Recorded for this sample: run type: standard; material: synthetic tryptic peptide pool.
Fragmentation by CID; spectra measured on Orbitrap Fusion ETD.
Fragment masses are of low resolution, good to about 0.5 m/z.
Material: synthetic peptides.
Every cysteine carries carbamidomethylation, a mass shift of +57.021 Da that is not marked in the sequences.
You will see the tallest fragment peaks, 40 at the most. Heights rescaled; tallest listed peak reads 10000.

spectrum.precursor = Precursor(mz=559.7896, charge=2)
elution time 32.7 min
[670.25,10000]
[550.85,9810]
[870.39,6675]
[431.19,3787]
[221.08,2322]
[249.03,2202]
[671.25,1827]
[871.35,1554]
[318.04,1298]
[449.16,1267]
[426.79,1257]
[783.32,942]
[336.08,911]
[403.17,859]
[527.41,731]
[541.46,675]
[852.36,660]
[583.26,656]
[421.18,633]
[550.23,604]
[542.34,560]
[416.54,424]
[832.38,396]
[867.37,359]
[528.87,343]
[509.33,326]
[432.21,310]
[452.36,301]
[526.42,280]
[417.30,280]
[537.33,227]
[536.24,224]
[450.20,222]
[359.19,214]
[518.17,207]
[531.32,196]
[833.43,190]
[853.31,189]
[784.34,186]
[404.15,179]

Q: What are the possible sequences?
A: TFSISSTFTK
Confidence: confident
Competing matches: none found

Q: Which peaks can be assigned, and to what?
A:
mz,ion
583.26,y5
670.25,y6
783.32,y7
870.39,y8
509.33,y9^2
249.03,b2
336.08,b3
449.16,b4
536.24,b5
852.36,y8-H2O
426.79,y8-H2O^2
318.04,b3-H2O
431.19,b4-H2O
518.17,b5-H2O
221.08,a2
421.18,a4
550.85,precursor-H2O^2
432.21,b4-H2O+i
450.20,b4+i
671.25,y6+i
784.34,y7+i